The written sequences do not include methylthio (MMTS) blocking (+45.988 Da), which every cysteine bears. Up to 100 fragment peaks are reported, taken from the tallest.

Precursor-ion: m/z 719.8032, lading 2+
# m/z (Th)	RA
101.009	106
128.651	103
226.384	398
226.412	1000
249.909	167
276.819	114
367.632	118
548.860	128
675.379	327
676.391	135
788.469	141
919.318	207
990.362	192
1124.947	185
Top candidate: FSTIASSYEECR
Match probability: 60%
Runners-up: anything else, 40%
Measured neutral mass: 1437.592 Da
Peak annotations: y7 919.318, y8 990.362

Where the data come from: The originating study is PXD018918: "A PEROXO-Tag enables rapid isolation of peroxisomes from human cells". The sample material stems from Homo sapiens. The sample: strain: HEK293T; material: whole-cell lysate; extract: none (whole-cell digest); pool: Control-PEROXO and HA-PEROXO cells combined, high pH fractionated. Cleavage enzyme: trypsin. The mass spectrometer was Q Exactive HF-X.